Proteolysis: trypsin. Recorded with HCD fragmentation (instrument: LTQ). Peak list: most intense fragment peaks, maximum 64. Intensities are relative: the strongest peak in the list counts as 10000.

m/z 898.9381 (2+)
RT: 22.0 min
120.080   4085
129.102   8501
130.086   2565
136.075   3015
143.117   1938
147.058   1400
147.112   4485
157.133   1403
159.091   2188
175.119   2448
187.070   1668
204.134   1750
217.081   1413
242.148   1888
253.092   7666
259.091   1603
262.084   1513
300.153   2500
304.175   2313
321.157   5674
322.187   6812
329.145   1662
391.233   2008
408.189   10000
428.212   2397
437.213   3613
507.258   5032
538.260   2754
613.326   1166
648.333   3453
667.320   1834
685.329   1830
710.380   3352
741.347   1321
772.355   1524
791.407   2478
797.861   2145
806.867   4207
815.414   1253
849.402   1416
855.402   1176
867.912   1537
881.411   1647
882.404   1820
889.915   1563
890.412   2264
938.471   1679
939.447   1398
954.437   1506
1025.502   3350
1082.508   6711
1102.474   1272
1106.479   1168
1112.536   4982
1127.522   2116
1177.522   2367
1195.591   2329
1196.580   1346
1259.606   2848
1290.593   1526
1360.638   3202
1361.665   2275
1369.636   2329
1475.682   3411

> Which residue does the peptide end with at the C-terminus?
Lysine, symbol K.

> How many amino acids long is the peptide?
The peptide has 16 residues.

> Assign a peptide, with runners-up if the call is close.
ALHDTFSSFGNIVSC[Propionamide]K 0.90

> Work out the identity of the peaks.
408.189 -> y3, 129.102 -> y1-H2O, 253.092 -> internal HD, 322.187 -> b3, 321.157 -> y2, 507.258 -> y4, 1112.536 -> y10, 147.112 -> y1, 806.867 -> y14^2, 120.080 -> F immonium, 437.213 -> b4, 1475.682 -> y13, 1025.502 -> y9, 1360.638 -> y12, 1259.606 -> y11, 538.260 -> b5, 130.086 -> y1-NH3, 791.407 -> y7, 1177.522 -> b11, 304.175 -> b3-H2O, 890.412 -> precursor-NH3^2, 797.861 -> y14-H2O^2, 667.320 -> b6-H2O, 685.329 -> b6, 938.471 -> y8, 889.915 -> precursor-H2O^2, 1290.593 -> b12, 772.355 -> b7, 262.084 -> internal SC[Propionamide], 217.081 -> internal DT, 157.133 -> a2

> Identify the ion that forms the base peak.
It is y3 at m/z 408.189: the last 3 residues (SCK), charge 1+.

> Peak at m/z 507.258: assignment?
The ion y4 gives the peak at m/z 507.258; it corresponds to the last 4 residues (VSCK), charge 1+.